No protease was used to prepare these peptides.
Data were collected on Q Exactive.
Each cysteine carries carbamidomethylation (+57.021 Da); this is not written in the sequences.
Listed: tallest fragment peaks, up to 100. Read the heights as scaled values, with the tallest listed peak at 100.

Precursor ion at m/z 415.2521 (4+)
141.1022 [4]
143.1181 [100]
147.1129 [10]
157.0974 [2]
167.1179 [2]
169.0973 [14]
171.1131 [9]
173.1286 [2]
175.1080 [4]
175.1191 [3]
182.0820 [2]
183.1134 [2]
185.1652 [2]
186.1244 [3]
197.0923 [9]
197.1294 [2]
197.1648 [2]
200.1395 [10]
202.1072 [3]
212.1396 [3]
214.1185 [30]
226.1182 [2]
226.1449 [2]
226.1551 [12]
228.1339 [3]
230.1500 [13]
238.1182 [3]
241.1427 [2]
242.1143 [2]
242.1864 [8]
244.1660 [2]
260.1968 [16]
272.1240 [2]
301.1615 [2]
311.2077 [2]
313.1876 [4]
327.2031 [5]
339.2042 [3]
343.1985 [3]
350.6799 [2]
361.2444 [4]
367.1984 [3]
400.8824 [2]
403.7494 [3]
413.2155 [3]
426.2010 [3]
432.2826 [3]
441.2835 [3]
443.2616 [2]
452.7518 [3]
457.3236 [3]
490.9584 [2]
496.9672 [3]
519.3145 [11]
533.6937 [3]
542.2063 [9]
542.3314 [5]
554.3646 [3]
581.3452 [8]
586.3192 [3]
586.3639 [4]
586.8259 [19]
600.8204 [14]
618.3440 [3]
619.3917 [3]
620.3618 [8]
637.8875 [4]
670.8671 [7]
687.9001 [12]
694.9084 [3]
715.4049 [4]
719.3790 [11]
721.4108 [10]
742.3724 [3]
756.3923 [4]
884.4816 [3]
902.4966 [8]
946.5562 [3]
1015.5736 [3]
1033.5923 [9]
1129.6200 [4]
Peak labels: 260.1968 [y2] | 361.2444 [y3] | 432.2826 [y4] | 519.3145 [y5] | 620.3618 [y6] | 721.4108 [y7] | 946.5562 [y9] | 1033.5923 [y10] | 581.3452 [y11^2+] | 637.8875 [y12^2+] | 694.9084 [y13^2+] | 171.1131 [b2] | 1015.5736 [y10-H2O] | 367.1984 [b4-NH3] | 143.1181 [a2] | 242.1864 [a3] | 313.1876 [int(KSP)] | 327.2031 [int(IVN)] | 441.2835 [int(KSPK)] | 443.2616 [int(NLKS)] | 586.3192 [int(PKTTSA)]
Likeliest peptide: GIVNLKSPKTTSATKI (confidence 99%)
PTMs: none
Molecular formula: C73H132N20O23
Calculated mass: 1656.9774 Da
Error: +1.1 ppm
Matched intensity: 42%
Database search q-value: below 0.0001
Species: Mus musculus
Precursor neutral mass: 1656.979 Da
Order not fixed by the main ion series: G1-I2, P8-K9, K15-I16